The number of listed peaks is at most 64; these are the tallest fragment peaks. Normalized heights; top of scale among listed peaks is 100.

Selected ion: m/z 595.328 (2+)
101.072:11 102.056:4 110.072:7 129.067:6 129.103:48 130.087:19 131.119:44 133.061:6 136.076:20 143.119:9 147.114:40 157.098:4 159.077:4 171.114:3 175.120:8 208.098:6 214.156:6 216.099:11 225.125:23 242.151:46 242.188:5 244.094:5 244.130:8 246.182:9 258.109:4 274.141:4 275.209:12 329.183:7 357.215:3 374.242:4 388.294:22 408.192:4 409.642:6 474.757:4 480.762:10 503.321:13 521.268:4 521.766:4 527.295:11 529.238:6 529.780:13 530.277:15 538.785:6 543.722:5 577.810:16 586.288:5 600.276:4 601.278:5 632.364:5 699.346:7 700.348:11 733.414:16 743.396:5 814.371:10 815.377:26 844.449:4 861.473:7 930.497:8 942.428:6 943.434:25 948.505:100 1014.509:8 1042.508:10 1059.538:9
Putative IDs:
  LQSQTEN(deam)LKK (confidence 99%)
Chemical formula: C50H88N14O19; Monoisotopic mass: 1188.6350 Da; Intensity explained: 57%; Protein: Keratin, type II cytoskeletal 78 (KRT78, Q8N1N4)
Peak assignments: 101.072 -> Q immonium | 102.056 -> E immonium | 129.103 -> y1-H2O | 130.087 -> y1-NH3 | 147.114 -> y1 | 214.156 -> a2 | 216.099 -> internal QS | 225.125 -> b2-NH3 | 242.151 -> b2 | 242.188 -> internal LK | 275.209 -> y2 | 329.183 -> b3 | 357.215 -> internal N(deam)LK | 388.294 -> y3 | 474.757 -> y8++ | 503.321 -> y4 | 529.780 -> y9-H2O++ | 530.277 -> y9-NH3++ | 538.785 -> y9++ | 632.364 -> y5 | 733.414 -> y6 | 844.449 -> y7-NH3 | 861.473 -> y7 | 930.497 -> y8-H2O | 948.505 -> y8 | 1059.538 -> y9-NH3

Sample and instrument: Sampled organism(s): Homo sapiens. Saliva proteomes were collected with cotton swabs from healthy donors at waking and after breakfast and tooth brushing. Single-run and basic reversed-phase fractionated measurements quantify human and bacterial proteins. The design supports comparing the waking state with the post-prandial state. Experimental condition: material: saliva; clinical group: healthy; fraction: 5. Protease: trypsin. Dissociation method: HCD.